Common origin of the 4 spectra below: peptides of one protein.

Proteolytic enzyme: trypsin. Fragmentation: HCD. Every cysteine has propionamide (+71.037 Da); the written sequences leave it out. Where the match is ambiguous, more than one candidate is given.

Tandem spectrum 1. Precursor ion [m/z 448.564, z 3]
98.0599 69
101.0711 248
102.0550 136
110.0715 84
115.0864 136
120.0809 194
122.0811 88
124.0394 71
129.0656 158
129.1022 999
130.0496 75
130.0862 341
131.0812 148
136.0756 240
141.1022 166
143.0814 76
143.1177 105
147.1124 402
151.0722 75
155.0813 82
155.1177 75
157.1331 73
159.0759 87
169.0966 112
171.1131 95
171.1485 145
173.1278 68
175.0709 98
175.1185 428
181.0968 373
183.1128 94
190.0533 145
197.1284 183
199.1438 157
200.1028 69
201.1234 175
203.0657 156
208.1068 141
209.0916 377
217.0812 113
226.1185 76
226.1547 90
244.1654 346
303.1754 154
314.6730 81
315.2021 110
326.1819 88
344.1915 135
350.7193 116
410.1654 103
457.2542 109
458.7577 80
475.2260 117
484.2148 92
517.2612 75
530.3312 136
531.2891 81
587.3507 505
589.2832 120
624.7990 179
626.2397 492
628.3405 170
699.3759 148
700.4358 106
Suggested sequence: QPSDTDLGSKAPK
Certainty: 99%
Marked peaks:
y1-H2O 129.1022
y6 587.3507
b6-H2O 626.2397
y1 147.1124
b2-NH3 209.0916
y2 244.1654
y1-NH3 130.0862
a1 101.0711
b2-H2O 208.1068
y5 530.3312
internal GSKA 344.1915
y7++ 350.7193
y3 315.2021
y7 700.4358
b4-H2O 410.1654
y2-H2O 226.1547
y9++ 458.7577
b2 226.1185

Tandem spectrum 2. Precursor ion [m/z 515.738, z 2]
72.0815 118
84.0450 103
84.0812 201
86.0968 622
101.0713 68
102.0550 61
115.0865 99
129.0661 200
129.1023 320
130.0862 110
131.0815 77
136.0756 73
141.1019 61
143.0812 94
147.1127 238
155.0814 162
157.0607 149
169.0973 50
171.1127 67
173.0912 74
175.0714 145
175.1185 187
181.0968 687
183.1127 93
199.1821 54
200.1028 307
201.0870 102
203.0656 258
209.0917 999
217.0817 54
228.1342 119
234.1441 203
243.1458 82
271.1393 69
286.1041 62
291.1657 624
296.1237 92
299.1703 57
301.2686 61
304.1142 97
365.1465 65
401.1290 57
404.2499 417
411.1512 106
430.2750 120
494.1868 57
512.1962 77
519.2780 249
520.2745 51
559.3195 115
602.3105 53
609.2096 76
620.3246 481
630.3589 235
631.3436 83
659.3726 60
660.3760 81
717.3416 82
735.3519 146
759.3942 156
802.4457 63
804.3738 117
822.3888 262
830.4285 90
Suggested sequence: (pyro)-QPSDTDLGSK
Certainty: 99%
Marked peaks:
b2 209.0917
a2 181.0968
y3 291.1657
immonium L/I 86.0968
y6 620.3246
y4 404.2499
y1-H2O 129.1023
y8 822.3888
internal SD 203.0656
y5 519.2780
y1 147.1127
y2 234.1441
immonium K-NH3 84.0812
y7 735.3519
internal SD-CO 175.0714
y8-H2O 804.3738
y1-NH3 130.0862
b4 411.1512
a1 84.0450
internal SDT 304.1142
b3 296.1237
y7-H2O 717.3416
b5 512.1962
b6-H2O 609.2096
immonium Q 101.0713
internal LG 171.1127
internal SDT-H2O 286.1041
b5-H2O 494.1868
internal DT 217.0817
y6-H2O 602.3105

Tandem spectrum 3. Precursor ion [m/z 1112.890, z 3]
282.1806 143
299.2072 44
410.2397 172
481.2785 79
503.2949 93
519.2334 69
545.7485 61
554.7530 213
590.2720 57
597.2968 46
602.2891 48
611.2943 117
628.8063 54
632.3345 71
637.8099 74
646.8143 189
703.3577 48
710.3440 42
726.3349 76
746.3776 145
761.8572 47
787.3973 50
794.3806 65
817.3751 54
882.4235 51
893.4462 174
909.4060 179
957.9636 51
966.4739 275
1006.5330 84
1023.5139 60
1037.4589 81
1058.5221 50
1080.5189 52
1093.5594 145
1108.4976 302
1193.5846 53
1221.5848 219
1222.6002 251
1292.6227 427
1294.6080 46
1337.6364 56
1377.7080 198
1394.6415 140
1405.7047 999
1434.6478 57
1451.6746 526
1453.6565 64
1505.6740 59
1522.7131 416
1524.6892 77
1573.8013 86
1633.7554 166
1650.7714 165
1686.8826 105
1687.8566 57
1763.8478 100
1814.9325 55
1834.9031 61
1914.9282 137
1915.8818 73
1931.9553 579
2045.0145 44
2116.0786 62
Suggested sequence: GRGTTTGYDQAIALPALQAGGDESLFNENNKK
Certainty: 99%
Marked peaks:
b14 1405.7047
y18 1931.9553
y13 1451.6746
b13 1292.6227
y14 1522.7131
b11 1108.4976
y18++ 966.4739
y10 1222.6002
b12 1221.5848
b11++ 554.7530
a14 1377.7080
b13++ 646.8143
b9 909.4060
y7 893.4462
internal PALQ 410.2397
y15-NH3 1633.7554
y15 1650.7714
y9 1093.5594
y6 746.3776
internal ALP 282.1806
y12 1394.6415
y18-NH3 1914.9282
b12++ 611.2943
b17 1686.8826
y16 1763.8478
y4 503.2949
b16 1573.8013
y8 1006.5330
b10 1037.4589
internal PALQA 481.2785
y13++ 726.3349
b13-H2O++ 637.8099
y5 632.3345
b10++ 519.2334
b8 794.3806
y20 2116.0786
y17 1834.9031
b11-H2O++ 545.7485
y14-NH3 1505.6740
y13-NH3 1434.6478
y11 1337.6364
b18 1814.9325
y15-NH3++ 817.3751
a12 1193.5846
y16++ 882.4235
y18-NH3++ 957.9636
b16++ 787.3973
y20++ 1058.5221
b12-H2O++ 602.2891
b14++ 703.3577
y14++ 761.8572
y19 2045.0145

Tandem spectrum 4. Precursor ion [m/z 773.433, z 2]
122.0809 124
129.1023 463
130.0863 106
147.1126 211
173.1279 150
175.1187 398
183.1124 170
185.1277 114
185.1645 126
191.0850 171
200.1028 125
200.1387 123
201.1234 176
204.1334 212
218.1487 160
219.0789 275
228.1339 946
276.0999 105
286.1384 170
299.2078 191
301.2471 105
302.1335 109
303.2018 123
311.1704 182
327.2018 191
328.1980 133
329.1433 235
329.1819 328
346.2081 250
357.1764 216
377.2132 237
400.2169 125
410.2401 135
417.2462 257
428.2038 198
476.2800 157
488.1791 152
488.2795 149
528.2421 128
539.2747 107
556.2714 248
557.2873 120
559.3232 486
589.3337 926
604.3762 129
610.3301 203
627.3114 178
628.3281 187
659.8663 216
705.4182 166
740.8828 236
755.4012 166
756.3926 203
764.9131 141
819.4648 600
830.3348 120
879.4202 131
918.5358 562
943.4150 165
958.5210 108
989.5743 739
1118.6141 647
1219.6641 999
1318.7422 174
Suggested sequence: AGVVTEAVNTKVTTR
Certainty: 99%
Marked peaks:
y11 1219.6641
b3 228.1339
y9 989.5743
y10 1118.6141
y7 819.4648
y8 918.5358
y1 175.1187
y3 377.2132
y12++ 659.8663
y11++ 610.3301
b4 327.2018
a4 299.2078
b7 628.3281
internal VT 201.1234
y12 1318.7422
internal VT-H2O 183.1124
y6 705.4182
y4 476.2800
internal VT-CO 173.1279
parent-NH3++ 764.9131
y7++ 410.2401
y5 604.3762
a3 200.1387
b6 557.2873
internal TEA 302.1335
b6-H2O 539.2747

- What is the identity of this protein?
  Uncharacterized protein (PANT1444_LOCUS10839, A0A7S0EMT2, Phaeocystis antarctica).

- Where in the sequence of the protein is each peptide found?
  AGVVTEAVNTKVTTR (137-151), GRGTTTGYDQAIALPALQAGGDESLFNENNKK (238-269), QPSDTDLGSK (299-308), QPSDTDLGSKAPK (299-311).

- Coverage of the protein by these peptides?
  Out of 324 residues, 60; that is 19%.